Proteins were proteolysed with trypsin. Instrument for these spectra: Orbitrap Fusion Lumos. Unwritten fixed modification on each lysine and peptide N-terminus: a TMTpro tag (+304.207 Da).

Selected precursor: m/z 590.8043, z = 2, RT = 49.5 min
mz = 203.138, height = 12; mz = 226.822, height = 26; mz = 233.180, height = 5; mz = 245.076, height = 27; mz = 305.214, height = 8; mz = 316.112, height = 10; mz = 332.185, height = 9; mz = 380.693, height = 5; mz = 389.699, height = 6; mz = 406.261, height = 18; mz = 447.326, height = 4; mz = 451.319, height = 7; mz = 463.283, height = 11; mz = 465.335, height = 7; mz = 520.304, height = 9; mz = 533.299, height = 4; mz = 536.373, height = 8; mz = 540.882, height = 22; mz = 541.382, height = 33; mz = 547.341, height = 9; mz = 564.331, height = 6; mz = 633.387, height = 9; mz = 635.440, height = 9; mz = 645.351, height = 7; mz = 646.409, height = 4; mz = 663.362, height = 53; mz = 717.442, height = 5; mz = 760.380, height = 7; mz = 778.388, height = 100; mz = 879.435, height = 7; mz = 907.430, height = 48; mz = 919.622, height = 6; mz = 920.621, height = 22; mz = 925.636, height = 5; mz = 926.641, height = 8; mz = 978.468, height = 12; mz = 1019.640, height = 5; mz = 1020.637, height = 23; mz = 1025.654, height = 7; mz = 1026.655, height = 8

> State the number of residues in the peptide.
The peptide has 9 residues.

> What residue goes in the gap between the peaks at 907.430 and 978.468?
Peak-to-peak difference 71.038; matches alanine (A), residue mass 71.037.

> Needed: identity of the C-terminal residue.
Leucine or isoleucine, symbol L/I.

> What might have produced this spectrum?
TGEADEAAL [0.99]

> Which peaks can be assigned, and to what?
203.138 is y(2), 406.261 is b(1), 463.283 is b(2), 663.362 is b(4), 778.388 is b(5), 907.430 is b(6), 978.468 is b(7), 645.351 is b(4)-H2O, 760.380 is b(5)-H2O, 564.331 is a(3), 879.435 is a(6), 245.076 is internal DE, 316.112 is internal EAD, 305.214 is cleaved tag

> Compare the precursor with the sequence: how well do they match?
By calculation the m/z is 590.8045, which means an error of -0.3 ppm.

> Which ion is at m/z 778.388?
Ion b(5) is the peak at m/z 778.388: the first 5 residues (TGEAD), charge 1+.